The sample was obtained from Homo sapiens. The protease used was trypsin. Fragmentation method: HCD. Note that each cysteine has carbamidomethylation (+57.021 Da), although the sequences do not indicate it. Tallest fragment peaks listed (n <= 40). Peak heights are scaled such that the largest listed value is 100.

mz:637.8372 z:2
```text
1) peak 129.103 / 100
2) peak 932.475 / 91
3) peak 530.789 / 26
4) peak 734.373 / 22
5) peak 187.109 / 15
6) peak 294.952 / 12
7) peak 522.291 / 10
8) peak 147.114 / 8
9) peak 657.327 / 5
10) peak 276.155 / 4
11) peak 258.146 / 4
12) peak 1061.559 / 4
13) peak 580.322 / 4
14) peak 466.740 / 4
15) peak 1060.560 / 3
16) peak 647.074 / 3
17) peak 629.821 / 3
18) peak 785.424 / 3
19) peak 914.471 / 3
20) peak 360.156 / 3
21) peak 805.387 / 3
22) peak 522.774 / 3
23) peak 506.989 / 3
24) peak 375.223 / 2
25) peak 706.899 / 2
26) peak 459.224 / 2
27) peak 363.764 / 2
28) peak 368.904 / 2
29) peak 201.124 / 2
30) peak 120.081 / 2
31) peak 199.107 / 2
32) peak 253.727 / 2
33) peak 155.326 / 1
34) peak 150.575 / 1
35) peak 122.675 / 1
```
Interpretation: DVKPTPDFVEK
Conf.: 99%
Mods: none
Calculated mass: 1273.6554 Da
Matched intensity: 88%
From protein: Coiled-coil domain-containing protein 112 (CCDC112, Q8NEF3)
Location: 61-71
Organism: Homo sapiens
Residues whose order the peaks leave open: P4-T5, P6-D7
Assignments: 120.081 [immonium F]; 129.103 [y1-H2O]; 147.114 [y1]; 187.109 [a2]; 199.107 [internal-PT]; 258.146 [y2-H2O]; 276.155 [y2]; 360.156 [internal-PDF]; 375.223 [y3]; 459.224 [internal-PDFV]; 466.740 [y8(2+)]; 522.291 [y4]; 530.789 [y9(2+)]; 580.322 [y10(2+)]; 657.327 [internal-PTPDFV]; 734.373 [y6]; 914.471 [y8-H2O]; 932.475 [y8]; 1060.560 [y9]; 1061.559 [y9 M+1]